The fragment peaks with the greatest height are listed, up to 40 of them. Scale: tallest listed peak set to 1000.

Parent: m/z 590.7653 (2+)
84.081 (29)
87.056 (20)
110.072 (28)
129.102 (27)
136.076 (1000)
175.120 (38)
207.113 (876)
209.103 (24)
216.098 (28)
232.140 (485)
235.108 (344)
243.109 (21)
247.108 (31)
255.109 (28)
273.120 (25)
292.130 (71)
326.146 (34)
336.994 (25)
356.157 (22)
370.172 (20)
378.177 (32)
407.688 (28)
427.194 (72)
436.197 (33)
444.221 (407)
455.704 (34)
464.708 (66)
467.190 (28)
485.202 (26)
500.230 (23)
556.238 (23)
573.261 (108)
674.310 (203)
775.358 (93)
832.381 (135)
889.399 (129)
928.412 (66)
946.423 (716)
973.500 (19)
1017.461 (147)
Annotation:
immonium Y	136.076
a(2)	207.113
y(10)	946.423
y(2)	232.140
y(4)	444.221
b(2)	235.108
y(6)	674.310
y(11)	1017.461
y(8)	832.381
y(9)	889.399
y(5)	573.261
y(7)	775.358
y(4)-17	427.194
b(3)	292.130
y(10)-18	928.412
y(10)-18^2+	464.708
y(1)	175.120
y(9)-18^2+	436.197
internal-GGT	216.098
y(8)-18^2+	407.688
internal-GGGT	273.120
y(11)-18^2+	500.230
y(5)-17	556.238
internal-AGGG	243.109
Sequences that fit:
- YAGGGTTEPDGR	confident
Calculated monoisotopic mass: 1179.5156 Da
Precursor error: +0.4 ppm
Backbone bonds with an ion: 10 of 11
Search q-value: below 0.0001
Neutral mass: 1179.516 Da
Stretches of unproven order: P9-D10

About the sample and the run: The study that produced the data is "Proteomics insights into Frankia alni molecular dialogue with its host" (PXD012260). Sample from Frankia alni ACN14a. For digestion, trypsin was used. Recorded on Q Exactive.